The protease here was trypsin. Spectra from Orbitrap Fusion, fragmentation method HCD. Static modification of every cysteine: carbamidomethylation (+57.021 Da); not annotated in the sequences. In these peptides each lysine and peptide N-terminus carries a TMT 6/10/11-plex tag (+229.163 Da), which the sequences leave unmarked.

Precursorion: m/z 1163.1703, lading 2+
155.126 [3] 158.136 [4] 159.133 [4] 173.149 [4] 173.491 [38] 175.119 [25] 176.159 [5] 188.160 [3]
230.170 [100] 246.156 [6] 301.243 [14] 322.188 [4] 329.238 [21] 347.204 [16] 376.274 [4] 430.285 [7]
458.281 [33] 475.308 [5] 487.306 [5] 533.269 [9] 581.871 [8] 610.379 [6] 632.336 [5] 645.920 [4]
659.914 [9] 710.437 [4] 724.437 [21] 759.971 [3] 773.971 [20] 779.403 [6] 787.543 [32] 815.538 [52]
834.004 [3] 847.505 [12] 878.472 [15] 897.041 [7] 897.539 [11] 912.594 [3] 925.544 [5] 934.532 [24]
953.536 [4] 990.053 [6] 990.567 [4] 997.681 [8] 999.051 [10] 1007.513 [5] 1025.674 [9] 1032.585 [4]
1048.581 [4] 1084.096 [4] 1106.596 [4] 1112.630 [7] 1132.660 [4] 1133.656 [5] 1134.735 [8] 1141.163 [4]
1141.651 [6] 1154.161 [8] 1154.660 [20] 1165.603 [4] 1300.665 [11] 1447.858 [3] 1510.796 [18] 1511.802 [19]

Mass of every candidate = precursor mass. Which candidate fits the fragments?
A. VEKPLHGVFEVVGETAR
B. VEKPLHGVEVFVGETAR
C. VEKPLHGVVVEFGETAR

Answer: B

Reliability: 99%
Fragment ions: 175.119: y1, 230.170: cleaved tag, 246.156: y2, 301.243: a1, 329.238: b1, 347.204: y3, 430.285: a2, 458.281: b2, 487.306: EK internal, 533.269: y5, 632.336: y6, 659.914: b8++, 724.437: b9++, 773.971: b10++, 779.403: y7, 787.543: a3, 815.538: b3, 847.505: b11++, 878.472: y8, 897.041: b12++, 897.539: b12++ isotope, 912.594: b4, 925.544: b13++, 934.532: y15++, 997.681: a5, 999.051: y16++, 1007.513: y9, 1025.674: b5, 1154.161: prec-H2O++, 1154.660: prec-NH3++, 1300.665: y12, 1447.858: b9, 1510.796: y14, 1511.802: y14 isotope